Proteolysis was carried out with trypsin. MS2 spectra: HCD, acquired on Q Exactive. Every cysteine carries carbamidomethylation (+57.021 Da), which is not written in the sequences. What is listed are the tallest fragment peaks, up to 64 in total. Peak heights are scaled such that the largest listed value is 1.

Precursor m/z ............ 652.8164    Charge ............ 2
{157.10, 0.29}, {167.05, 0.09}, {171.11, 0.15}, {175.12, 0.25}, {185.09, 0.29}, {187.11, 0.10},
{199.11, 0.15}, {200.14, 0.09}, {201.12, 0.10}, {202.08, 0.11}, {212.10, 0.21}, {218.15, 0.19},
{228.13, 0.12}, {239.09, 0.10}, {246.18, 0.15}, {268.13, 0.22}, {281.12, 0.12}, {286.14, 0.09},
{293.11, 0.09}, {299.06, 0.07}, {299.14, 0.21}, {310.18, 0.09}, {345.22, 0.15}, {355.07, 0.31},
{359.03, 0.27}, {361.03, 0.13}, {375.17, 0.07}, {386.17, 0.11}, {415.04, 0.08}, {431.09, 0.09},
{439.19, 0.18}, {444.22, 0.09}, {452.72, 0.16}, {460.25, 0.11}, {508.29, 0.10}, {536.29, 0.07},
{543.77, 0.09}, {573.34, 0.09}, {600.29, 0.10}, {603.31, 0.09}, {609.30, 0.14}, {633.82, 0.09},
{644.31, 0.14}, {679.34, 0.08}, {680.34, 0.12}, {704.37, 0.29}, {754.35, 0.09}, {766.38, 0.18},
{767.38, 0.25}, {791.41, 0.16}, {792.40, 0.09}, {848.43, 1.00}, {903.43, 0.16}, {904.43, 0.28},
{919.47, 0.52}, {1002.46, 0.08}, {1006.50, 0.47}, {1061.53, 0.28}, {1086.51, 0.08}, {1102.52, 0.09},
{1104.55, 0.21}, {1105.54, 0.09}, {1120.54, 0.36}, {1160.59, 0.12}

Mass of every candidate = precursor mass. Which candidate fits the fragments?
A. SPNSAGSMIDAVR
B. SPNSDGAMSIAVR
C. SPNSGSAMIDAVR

Best fit: A

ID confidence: 99%
Fragment matches: 175.12 (y1), 345.22 (y3), 460.25 (y4), 573.34 (y5), 704.37 (y6), 791.41 (y7), 848.43 (y8), 919.47 (y9), 1006.50 (y10), 1120.54 (y11), 609.30 (y12++), 185.09 (b2), 299.14 (b3), 386.17 (b4), 600.29 (y12-H2O++), 281.12 (b3-H2O), 439.19 (b5-H2O), 157.10 (a2), 644.31 (parent-NH3++), 171.11 (int AV), 202.08 (int NS), 212.10 (int PN), 286.14 (int DAV)